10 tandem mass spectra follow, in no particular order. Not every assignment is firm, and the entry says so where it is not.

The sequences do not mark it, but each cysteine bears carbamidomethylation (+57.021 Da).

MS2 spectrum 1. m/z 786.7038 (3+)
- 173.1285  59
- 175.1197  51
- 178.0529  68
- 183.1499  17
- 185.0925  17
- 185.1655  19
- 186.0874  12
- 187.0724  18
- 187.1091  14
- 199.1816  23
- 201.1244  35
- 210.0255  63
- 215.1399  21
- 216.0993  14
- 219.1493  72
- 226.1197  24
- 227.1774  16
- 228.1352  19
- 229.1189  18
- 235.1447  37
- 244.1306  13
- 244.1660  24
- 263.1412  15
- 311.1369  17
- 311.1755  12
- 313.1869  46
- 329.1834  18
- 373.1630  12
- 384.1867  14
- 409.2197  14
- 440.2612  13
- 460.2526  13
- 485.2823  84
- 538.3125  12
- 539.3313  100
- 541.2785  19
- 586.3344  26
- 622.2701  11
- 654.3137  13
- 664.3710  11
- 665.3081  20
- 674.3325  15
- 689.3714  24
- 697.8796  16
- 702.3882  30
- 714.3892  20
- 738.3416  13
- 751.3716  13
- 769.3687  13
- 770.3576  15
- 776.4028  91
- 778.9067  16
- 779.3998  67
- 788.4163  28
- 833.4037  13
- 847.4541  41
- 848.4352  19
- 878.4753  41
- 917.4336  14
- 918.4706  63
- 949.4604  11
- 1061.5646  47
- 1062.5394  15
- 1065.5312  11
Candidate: unidentified

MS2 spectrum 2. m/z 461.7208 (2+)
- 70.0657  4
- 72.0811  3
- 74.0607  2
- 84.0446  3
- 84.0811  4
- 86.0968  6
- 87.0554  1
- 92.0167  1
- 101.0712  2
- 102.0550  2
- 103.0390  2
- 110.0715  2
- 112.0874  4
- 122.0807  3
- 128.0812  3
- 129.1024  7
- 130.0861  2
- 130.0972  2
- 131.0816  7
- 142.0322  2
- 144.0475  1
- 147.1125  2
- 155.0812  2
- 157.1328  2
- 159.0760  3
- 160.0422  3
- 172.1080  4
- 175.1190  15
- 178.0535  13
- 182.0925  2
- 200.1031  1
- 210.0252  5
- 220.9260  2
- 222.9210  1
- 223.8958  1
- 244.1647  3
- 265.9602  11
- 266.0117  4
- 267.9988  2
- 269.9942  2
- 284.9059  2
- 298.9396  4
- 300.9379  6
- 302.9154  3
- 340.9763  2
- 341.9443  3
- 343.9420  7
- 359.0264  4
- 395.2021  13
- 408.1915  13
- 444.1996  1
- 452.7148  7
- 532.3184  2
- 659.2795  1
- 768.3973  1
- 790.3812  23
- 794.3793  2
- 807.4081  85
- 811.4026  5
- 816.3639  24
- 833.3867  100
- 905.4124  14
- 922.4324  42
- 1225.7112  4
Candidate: no confident match

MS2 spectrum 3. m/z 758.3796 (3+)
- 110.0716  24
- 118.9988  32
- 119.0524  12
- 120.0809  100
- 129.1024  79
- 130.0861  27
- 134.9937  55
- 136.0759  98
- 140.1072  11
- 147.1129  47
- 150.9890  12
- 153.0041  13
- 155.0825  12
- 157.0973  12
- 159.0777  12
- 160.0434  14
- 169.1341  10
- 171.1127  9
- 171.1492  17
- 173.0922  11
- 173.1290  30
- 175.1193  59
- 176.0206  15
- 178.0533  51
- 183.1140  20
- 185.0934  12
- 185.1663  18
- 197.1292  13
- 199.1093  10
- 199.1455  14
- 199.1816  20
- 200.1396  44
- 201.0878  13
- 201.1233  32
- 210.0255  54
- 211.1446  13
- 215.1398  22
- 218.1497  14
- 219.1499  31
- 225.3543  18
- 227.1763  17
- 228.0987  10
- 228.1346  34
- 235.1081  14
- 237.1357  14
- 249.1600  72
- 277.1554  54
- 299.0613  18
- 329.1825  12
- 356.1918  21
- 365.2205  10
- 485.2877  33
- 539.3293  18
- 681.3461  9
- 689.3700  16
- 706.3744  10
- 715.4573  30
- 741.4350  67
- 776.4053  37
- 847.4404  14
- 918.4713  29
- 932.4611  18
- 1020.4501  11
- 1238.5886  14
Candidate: no confident match

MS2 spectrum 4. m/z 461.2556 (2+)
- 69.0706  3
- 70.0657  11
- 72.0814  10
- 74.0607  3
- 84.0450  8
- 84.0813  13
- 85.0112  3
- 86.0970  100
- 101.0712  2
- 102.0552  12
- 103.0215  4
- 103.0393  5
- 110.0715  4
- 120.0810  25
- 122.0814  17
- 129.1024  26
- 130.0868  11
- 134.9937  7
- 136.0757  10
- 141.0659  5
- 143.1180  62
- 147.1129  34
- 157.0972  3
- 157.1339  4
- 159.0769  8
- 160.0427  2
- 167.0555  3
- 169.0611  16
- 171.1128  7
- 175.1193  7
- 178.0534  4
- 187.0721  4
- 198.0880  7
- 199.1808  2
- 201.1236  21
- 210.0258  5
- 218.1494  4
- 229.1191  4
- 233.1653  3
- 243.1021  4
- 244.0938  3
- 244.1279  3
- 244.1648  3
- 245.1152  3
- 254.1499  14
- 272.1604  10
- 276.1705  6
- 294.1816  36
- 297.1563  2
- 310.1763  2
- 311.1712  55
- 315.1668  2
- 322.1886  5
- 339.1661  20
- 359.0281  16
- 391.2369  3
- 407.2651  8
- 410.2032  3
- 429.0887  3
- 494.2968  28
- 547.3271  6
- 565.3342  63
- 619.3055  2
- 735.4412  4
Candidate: EGGIASLFK
Confidence: high
Monoisotopic mass: 920.4967 Da
Backbone bonds with an ion: 7 of 8
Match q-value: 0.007
Labelled peaks: 84.05 = immonium E-H2O; 84.08 = immonium K-NH3; 86.10 = immonium L/I; 102.06 = a1; 120.08 = immonium F; 129.10 = y1-H2O; 130.09 = y1-NH3; 143.12 = internal GI-CO; 147.11 = y1; 159.08 = a2; 169.06 = b2-H2O; 171.11 = internal GI; 187.07 = b2; 201.12 = internal SL; 244.09 = b3; 254.15 = internal IAS-H2O; 272.16 = internal IAS; 276.17 = y2-H2O; 294.18 = y2; 339.17 = b4-H2O; 407.27 = y3; 410.20 = b5-H2O; 494.30 = y4; 547.33 = y5-H2O; 565.33 = y5; 735.44 = y7

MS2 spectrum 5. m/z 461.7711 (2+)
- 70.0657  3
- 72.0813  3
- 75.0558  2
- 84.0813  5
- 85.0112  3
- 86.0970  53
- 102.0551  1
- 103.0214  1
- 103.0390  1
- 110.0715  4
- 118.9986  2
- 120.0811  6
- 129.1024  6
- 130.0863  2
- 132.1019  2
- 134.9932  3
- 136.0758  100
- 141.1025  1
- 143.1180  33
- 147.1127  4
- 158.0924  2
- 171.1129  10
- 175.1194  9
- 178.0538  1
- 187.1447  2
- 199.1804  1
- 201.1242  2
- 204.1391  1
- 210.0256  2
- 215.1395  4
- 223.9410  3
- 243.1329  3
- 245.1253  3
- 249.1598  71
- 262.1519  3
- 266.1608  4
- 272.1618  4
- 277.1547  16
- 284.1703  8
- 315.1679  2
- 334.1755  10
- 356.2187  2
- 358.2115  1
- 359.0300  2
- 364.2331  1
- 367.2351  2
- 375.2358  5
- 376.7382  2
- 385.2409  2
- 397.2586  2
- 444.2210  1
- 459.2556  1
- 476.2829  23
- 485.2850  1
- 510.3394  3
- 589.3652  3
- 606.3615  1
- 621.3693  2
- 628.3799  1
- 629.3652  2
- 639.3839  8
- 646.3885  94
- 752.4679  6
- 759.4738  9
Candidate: YLGITLSR
Confidence: high
Monoisotopic mass: 921.5284 Da
Backbone bonds with an ion: 7 of 7
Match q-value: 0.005
Labelled peaks: 86.10 = immonium L/I; 136.08 = immonium Y; 143.12 = internal LG-CO; 158.09 = y1-NH3; 171.11 = internal LG; 175.12 = y1; 187.14 = internal IT-CO; 201.12 = internal LS; 215.14 = internal IT; 245.13 = y2-NH3; 249.16 = a2; 262.15 = y2; 272.16 = internal GIT; 277.15 = b2; 334.18 = b3; 358.21 = y3-NH3; 375.24 = y3; 459.26 = y4-NH3; 476.28 = y4; 589.37 = y5; 628.38 = y6-H2O; 629.37 = y6-NH3; 646.39 = y6; 759.47 = y7

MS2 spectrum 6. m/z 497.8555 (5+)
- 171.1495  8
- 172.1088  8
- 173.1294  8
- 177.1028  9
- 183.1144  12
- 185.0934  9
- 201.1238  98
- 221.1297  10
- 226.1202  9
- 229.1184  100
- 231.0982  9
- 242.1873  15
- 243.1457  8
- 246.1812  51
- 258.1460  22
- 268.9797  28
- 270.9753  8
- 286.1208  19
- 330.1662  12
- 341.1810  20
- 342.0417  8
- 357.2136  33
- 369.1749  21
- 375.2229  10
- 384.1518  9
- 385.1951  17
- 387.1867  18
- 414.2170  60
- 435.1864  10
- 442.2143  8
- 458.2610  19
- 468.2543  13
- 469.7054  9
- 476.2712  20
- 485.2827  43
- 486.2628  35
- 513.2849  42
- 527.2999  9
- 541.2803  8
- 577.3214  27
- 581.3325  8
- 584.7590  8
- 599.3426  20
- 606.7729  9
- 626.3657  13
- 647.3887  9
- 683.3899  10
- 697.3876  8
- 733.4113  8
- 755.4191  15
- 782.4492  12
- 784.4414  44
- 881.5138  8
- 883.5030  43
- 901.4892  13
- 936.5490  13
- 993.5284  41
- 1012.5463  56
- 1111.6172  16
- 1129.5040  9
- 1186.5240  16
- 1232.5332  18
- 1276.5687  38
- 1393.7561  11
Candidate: not identified

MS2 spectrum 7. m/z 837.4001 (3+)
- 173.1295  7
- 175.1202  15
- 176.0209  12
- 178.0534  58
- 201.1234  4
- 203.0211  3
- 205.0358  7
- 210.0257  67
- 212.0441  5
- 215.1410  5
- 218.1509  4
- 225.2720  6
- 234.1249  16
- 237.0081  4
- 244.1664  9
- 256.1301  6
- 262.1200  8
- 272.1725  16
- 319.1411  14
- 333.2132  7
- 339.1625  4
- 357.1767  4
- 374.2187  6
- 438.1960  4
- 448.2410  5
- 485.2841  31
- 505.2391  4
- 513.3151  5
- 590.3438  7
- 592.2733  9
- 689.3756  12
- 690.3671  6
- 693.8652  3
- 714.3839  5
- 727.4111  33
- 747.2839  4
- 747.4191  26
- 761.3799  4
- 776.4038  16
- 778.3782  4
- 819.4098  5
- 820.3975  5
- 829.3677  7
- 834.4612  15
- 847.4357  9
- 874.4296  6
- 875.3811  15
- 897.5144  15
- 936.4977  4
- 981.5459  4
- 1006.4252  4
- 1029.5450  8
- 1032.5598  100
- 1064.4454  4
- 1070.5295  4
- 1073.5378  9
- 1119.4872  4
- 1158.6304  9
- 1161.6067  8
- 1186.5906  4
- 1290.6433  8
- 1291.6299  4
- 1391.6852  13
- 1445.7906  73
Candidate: no reliable match

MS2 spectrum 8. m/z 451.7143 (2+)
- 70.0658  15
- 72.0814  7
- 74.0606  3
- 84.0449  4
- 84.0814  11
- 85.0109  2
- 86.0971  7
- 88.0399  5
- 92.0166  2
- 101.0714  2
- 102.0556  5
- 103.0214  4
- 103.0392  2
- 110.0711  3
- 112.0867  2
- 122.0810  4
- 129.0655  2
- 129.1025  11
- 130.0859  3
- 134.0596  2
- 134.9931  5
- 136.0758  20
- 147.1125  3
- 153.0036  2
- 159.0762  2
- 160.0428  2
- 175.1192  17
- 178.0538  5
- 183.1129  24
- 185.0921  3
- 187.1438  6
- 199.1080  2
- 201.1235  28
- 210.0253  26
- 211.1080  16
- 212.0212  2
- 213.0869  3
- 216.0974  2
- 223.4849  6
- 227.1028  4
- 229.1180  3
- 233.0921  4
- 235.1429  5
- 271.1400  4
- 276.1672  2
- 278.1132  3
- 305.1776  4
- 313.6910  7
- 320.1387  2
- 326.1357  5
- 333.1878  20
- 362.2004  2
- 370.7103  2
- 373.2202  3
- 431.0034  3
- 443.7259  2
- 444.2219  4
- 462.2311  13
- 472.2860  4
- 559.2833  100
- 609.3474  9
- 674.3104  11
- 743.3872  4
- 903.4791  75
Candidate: EVDPEGTR
Confidence: fairly high
Monoisotopic mass: 901.4141 Da
Backbone bonds with an ion: 6 of 7
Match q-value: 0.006
Labelled peaks: 70.07 = immonium P; 72.08 = immonium V; 74.06 = immonium T; 84.04 = immonium E-H2O; 88.04 = immonium D; 102.06 = a1; 112.09 = immonium R-NH3; 159.08 = internal GT; 175.12 = y1; 185.09 = internal DP-CO; 199.11 = internal PE-CO; 201.12 = a2; 211.11 = b2-H2O; 213.09 = internal DP; 227.10 = internal PE; 229.12 = b2; 271.14 = y5-H2O²⁺; 276.17 = y2; 326.14 = b3-H2O; 333.19 = y3; 444.22 = y4-H2O; 462.23 = y4; 559.28 = y5; 674.31 = y6

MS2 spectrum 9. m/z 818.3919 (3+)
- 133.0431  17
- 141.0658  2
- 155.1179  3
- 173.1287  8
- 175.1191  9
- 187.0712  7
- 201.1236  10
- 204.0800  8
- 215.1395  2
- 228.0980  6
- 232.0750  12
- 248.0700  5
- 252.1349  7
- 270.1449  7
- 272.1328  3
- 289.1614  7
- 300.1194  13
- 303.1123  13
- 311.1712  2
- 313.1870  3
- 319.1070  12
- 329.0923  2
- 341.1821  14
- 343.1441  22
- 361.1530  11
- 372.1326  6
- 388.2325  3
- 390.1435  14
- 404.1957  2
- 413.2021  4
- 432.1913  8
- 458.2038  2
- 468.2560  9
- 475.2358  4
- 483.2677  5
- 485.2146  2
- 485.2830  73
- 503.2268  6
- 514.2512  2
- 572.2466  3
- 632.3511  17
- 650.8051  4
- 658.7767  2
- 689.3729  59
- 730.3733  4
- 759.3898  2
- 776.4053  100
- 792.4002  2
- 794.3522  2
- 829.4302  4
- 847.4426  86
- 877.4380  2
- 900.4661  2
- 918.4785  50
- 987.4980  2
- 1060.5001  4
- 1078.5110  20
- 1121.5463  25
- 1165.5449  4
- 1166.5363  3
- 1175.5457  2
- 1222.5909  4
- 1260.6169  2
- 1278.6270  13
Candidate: no confident match

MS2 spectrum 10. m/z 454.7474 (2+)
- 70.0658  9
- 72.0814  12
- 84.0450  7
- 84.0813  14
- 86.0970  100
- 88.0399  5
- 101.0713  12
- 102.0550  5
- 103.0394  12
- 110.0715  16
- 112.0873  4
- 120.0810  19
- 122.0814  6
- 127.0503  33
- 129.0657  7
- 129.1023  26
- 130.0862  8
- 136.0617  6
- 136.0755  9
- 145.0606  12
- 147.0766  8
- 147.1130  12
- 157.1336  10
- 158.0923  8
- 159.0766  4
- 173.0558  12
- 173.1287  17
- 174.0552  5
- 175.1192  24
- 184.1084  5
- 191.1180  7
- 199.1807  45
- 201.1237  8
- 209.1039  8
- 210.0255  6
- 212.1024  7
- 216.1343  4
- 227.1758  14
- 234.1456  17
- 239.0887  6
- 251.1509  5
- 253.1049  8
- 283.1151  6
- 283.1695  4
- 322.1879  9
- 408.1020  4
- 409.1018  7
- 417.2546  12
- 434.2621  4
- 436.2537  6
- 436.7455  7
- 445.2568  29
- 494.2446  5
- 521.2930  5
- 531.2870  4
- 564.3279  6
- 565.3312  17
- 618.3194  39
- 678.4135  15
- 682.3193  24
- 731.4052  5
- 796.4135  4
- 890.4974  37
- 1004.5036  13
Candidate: none found

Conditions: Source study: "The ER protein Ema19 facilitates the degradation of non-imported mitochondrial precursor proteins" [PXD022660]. The study covers Chlamydomonas reinhardtii and Saccharomyces cerevisiae. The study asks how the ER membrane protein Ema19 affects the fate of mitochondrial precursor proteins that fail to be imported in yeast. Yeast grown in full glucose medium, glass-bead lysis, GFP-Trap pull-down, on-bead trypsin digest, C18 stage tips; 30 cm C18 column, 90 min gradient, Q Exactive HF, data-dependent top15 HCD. Digest: trypsin. Recorded on Q Exactive HF. Where isotope peaks gave a fragment's charge, it was converted to its singly charged m/z.